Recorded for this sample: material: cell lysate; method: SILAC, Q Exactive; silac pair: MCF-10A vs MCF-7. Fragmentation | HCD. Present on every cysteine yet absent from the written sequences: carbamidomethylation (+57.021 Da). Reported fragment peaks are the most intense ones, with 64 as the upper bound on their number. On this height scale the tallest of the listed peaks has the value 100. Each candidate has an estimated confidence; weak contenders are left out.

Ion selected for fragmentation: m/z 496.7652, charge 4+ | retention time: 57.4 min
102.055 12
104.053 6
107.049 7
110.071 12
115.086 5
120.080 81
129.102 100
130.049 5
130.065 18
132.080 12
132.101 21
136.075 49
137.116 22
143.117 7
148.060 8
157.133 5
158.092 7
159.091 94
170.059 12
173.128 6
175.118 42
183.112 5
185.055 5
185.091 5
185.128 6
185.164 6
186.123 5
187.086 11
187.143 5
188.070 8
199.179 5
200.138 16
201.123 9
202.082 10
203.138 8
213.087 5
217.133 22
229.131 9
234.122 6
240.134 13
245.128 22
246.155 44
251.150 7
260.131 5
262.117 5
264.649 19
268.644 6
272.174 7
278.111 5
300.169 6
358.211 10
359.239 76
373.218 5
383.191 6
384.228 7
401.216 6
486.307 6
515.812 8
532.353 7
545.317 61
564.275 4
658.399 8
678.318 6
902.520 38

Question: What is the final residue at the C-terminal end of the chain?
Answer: It is arginine (R).

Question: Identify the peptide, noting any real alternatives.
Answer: AKSNYNFEKPFLWLAR (0.99)

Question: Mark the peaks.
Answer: 102.055: imm(E), 120.080: imm(F), 136.075: imm(Y), 157.133: internal LA-CO, 158.092: y1-NH3, 159.091: imm(W), 175.118: y1, 183.112: b2-NH3, 185.128: internal LA, 200.138: b2, 202.082: internal SN, 217.133: internal PF-CO, 229.131: y2-NH3, 234.122: internal NF-CO, 245.128: internal PF, 246.155: y2, 262.117: internal NF, 264.649: y4-NH3^2, 272.174: internal LW-CO, 278.111: internal NY, 300.169: internal LW, 358.211: internal PFL, 359.239: y3, 373.218: a4, 401.216: b4, 486.307: internal KPFL, 515.812: y8^2, 545.317: y4, 564.275: b5, 658.399: y5, 678.318: b6, 902.520: y7

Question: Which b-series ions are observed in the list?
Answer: b2, b4, b5 and b6.